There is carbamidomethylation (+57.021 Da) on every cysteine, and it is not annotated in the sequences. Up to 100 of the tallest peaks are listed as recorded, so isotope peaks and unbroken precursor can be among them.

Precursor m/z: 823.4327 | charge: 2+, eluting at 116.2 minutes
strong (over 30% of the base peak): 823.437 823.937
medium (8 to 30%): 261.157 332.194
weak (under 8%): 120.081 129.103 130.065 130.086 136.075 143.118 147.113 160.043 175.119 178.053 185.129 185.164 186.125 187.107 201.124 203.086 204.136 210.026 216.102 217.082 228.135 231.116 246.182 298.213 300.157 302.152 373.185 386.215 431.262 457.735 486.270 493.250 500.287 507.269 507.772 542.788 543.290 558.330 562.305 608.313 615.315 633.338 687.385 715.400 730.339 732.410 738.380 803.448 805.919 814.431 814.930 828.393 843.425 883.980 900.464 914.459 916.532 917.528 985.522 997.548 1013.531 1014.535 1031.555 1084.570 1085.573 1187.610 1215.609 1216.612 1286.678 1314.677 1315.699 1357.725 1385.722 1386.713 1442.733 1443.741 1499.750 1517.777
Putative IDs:
  SERLEDIAVAMVAGGK | 99%
Modifications: none; Intensity explained: 90%
Assigned peaks:
129.103: y1-H2O
130.086: y1-NH3
147.113: y1
185.129: int(IA)
186.125: y2-H2O
187.107: y2-NH3
203.086: int(AM)
204.136: y2
217.082: b2
228.135: int(VAG)
231.116: int(MV)
261.157: y3
300.157: int(DIA)
332.194: y4
373.185: b3
431.262: y5
457.735: b8(2+)
486.270: b4
507.269: b9(2+)
507.772: b9(2+)+i
542.788: b10(2+)
543.290: b10(2+)+i
562.305: y6
608.313: b11(2+)
615.315: b5
633.338: y7
715.400: y14(2+)
730.339: b6
732.410: y8
803.448: y9
814.431: precursor-H2O(2+)
814.930: precursor-H2O(2+)+i
823.437: precursor(2+)
823.937: precursor(2+)+i
843.425: b7
914.459: b8
916.532: y10
917.528: y10+i
1013.531: b9
1014.535: b9+i
1031.555: y11
1084.570: b10
1085.573: b10+i
1187.610: a11
1215.609: b11
1216.612: b11+i
1286.678: a12
1314.677: b12
1357.725: a13
1385.722: b13
1442.733: b14
1443.741: b14+i
1499.750: b15

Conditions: Cleaved with trypsin. MS instrument: Q Exactive.